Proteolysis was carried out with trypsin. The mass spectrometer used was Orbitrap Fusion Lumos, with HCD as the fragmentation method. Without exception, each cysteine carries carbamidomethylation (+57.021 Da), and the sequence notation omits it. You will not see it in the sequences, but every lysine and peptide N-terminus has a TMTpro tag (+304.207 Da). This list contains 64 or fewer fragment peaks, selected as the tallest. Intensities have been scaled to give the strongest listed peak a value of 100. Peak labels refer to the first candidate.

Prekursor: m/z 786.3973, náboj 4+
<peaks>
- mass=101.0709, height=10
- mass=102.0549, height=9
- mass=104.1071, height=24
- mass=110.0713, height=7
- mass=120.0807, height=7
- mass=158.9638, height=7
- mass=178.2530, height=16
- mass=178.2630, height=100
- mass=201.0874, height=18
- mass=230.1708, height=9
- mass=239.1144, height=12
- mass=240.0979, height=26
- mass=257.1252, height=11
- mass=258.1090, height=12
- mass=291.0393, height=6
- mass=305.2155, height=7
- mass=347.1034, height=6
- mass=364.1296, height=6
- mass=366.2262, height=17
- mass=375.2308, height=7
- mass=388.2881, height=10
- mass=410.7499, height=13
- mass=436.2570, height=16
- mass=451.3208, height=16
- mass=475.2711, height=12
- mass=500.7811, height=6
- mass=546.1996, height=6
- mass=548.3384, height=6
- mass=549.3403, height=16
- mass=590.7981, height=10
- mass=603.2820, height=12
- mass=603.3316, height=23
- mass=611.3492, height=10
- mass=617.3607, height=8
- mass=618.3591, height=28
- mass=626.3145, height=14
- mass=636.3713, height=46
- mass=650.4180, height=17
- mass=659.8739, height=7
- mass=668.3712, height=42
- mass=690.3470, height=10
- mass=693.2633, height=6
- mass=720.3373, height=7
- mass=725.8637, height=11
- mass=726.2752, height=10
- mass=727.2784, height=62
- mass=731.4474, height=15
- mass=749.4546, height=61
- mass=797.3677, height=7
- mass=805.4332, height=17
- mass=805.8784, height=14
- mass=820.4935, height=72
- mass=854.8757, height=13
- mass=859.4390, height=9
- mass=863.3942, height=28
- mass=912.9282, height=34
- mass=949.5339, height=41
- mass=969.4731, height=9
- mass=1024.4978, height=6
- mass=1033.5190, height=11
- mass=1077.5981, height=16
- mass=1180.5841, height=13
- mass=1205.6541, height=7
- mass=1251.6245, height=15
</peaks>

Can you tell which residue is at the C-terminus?
Lysine, symbol K.

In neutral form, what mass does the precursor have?
By the relation M = (m/z − 1.00728) × 4, M is 3141.560 Da.

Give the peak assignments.
* 101.0709 = Q immonium
* 102.0549 = E immonium
* 110.0713 = H immonium
* 120.0807 = F immonium
* 201.0874 = internal-AE
* 240.0979 = internal-EQ-H2O
* 257.1252 = internal-QQ
* 258.1090 = internal-EQ
* 305.2155 = tag ion
* 347.1034 = internal-DCA
* 436.2570 = b1+
* 451.3208 = y1+
* 549.3403 = b2+
* 590.7981 = y7++
* 611.3492 = y2+
* 618.3591 = b3-H2O+
* 626.3145 = y8++
* 636.3713 = b3+
* 668.3712 = y3+
* 690.3470 = y9++
* 725.8637 = y10++
* 731.4474 = b4-H2O+
* 749.4546 = b4+
* 797.3677 = y11-NH3++
* 805.4332 = y4+
* 805.8784 = y11++
* 820.4935 = b5+
* 854.8757 = y12-NH3++
* 863.3942 = y12++
* 912.9282 = y13++
* 949.5339 = b6+
* 969.4731 = y14++
* 1024.4978 = y15-H2O++
* 1033.5190 = y6+
* 1077.5981 = b7+
* 1180.5841 = y7+
* 1205.6541 = b8+
* 1251.6245 = y8+

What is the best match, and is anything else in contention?
MLSLAEQQLVDCAQAFNNHGCK, probability 0.99